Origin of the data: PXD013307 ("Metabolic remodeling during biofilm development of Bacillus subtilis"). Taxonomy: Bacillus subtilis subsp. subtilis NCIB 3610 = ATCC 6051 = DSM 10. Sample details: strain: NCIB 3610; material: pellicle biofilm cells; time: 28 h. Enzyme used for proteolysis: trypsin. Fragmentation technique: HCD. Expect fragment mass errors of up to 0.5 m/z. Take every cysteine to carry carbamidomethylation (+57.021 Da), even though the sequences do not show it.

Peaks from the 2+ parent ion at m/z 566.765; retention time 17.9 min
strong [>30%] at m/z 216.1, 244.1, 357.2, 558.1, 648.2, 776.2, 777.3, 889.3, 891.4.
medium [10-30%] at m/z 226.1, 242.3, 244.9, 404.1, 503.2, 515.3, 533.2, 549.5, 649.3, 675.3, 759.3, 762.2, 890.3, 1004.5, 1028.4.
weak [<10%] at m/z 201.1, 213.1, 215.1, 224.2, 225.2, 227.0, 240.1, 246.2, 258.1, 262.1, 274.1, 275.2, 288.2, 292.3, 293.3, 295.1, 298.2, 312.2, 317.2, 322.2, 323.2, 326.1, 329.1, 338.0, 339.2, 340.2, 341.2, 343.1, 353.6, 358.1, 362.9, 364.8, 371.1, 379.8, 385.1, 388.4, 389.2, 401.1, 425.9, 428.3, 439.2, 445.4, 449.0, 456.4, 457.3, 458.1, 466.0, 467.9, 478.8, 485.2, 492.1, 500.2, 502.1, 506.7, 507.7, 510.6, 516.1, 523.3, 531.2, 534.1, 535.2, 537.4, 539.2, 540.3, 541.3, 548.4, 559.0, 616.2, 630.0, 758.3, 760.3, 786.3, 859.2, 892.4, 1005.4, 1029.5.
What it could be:
* NEIQDESAAR - very strong, 99%
Mods: none; Bond coverage: 6 of 9; Source protein: Small, acid-soluble spore protein Tlp (tlp, Q45060); Residues: 68-77; Stretches of unproven order: N1-E2, A8-R10
Annotation:
y7	776.2
b2	244.1
y6	648.2
y8	889.3
a2	216.1
precursor-18^2	558.1
y7 M+1	777.3
b3	357.2
y5	533.2
b2-18	226.1
y8 M+1	890.3
y4	404.1
y7-17	759.3
y5-18	515.3
y6 M+1	649.3
y7-18^2	379.8
y7-18	758.3
y3	317.2
a4	457.3
b3 M+1	358.1
y5 M+1	534.1
y7-17 M+1	760.3
b4	485.2
a3	329.1